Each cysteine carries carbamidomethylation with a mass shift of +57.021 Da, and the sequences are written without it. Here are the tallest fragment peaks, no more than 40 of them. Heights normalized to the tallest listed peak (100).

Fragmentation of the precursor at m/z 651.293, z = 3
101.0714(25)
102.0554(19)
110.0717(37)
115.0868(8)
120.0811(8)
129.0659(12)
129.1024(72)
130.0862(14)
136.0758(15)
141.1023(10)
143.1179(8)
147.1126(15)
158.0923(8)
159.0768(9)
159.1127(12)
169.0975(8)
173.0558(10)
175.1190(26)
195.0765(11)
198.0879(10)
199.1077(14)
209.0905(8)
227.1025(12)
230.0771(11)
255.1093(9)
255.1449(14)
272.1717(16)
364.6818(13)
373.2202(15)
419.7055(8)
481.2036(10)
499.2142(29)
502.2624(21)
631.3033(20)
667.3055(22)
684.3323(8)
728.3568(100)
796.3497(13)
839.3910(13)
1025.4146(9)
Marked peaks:
101.0714	Imm-Q
102.0554	Imm-E
129.0659	internal GA
141.1023	internal PA-CO
158.0923	y1-NH3
169.0975	internal PA
173.0558	internal GD
175.1190	y1
199.1077	internal TP
209.0905	internal PE-H2O
227.1025	internal PE
230.0771	internal GDG
255.1449	y2-NH3
272.1717	y2
364.6818	y6++
373.2202	y3
419.7055	y7-H2O++
481.2036	b5-H2O
499.2142	b5
502.2624	y4
631.3033	y5
667.3055	b7
728.3568	y6
796.3497	b8
839.3910	y7-NH3
1025.4146	b11
Suggested sequence: (pyro)-QGSKDPAEGDGAQPEETPR
Confidence in the match: 99%
Mods: cyclisation to pyroglutamate on the N-terminus
Formula: C79H122N24O34
Share of listed intensity explained: 66%
From protein: Neutral alpha-glucosidase AB (GANAB, Q14697)
Position in protein: 188-206
Taxon: Homo sapiens
Residues the ladder does not order: Q1-D5, P6-A7, G9-G11, A12-Q13

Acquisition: Derived from Homo sapiens. Experimental condition: strain: HUVEC (primary human umbilical vein endothelial cells); material: endothelial cells; extract: cytoplasmic protein fraction; treatment: untreated control; method: Q Exactive, data-dependent acquisition, label-free. Peptide fragmentation: HCD.